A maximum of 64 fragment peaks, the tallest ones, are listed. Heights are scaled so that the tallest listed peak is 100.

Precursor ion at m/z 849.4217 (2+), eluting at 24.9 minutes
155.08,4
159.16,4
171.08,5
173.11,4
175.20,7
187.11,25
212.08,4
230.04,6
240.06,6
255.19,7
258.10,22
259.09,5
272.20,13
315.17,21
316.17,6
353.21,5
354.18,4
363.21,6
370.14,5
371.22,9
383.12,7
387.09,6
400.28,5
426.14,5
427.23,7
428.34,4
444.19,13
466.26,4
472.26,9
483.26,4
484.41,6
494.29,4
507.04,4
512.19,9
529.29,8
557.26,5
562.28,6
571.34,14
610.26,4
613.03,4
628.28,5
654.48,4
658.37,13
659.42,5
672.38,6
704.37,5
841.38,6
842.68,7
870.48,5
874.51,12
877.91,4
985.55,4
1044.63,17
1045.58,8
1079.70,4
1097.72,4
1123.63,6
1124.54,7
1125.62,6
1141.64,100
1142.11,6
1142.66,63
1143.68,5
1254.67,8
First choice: GEQELPGLTDEEKPR
Est. probability: 0.99
Other possibilities: none
Mods: none
Molecular formula: C71H116N20O28
Monoisotopic mass: 1696.8268 Da
Precursor error: +1.2 ppm
Intensity explained: 54%
Bonds covered: 11 of 14
Protein match: 40S ribosomal protein S6 (CHLRE_09g400650v5, A8J1G8)
Location: 119-133
Protein's organism: Chlamydomonas reinhardtii
Measured neutral mass: 1696.829 Da
Peak annotations:
| m/z | ion |
|---|---|
| 159.16 | a2 |
| 175.20 | y1 |
| 187.11 | b2 |
| 255.19 | y2-NH3 |
| 272.20 | y2 |
| 315.17 | b3 |
| 400.28 | y3 |
| 426.14 | b4-H2O |
| 427.23 | b4-NH3 |
| 444.19 | b4 |
| 494.29 | y8^2+ |
| 529.29 | y4 or a5 |
| 557.26 | b5 |
| 571.34 | y10^2+ |
| 654.48 | b6 |
| 658.37 | y5 |
| 659.42 | y5 isotope |
| 874.51 | y7 |
| 1044.63 | y9 |
| 1045.58 | y9 isotope |
| 1123.63 | y10-H2O |
| 1124.54 | y10-NH3 |
| 1125.62 | y10-NH3 isotope |
| 1141.64 | y10 |
| 1254.67 | y11 |

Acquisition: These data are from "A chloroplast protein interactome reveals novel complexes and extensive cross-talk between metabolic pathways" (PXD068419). Sample species: Chlamydomonas reinhardtii. Sample details: material: cells; genotype: expressing Venus-3xFLAG-tagged chloroplast protein; treatment: anti-FLAG affinity purification; medium: TP medium, air bubbling, 150 umol photons m-2 s-1 light; extract: FLAG pull-down eluate, in-gel tryptic digest. Enzyme used for proteolysis: trypsin. Instrument: Orbitrap Fusion Lumos. Fragment m/z values are accurate only to about 0.5.